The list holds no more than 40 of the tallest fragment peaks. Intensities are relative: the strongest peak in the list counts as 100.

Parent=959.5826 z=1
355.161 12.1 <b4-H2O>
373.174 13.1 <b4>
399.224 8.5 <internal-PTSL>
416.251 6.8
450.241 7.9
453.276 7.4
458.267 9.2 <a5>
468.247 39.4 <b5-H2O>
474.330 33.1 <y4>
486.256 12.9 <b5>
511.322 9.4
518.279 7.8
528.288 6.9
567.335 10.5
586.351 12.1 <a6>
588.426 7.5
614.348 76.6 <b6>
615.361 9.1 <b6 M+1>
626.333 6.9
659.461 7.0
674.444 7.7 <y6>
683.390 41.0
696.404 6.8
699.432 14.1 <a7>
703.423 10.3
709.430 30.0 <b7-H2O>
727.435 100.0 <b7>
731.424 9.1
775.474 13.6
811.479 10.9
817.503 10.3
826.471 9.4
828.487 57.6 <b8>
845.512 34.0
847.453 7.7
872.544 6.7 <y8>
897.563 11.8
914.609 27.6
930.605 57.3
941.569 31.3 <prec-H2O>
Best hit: SPTSLKITL, 0.99
Molecular formula: C43H78N10O14; Calculated monoisotopic mass: 958.5699 Da; Bonds covered: 7 of 8; Source protein: 3-hydroxyisobutyryl-CoA hydrolase, mitochondrial (HIBCH, Q6NVY1); Residues: 303-311; Protein's organism: Homo sapiens; Measured neutral mass: 958.575 Da

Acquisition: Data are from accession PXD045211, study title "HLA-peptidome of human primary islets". The sample was taken from Homo sapiens. The sample: material: pancreatic islets; clinical group: non-diabetic donor; treatment: none (untreated); extract: HLA class I-bound peptides (W6/32 immunoprecipitation). The analysis was done without digesting the sample with a protease. Mass spectrometer used: timsTOF SCP.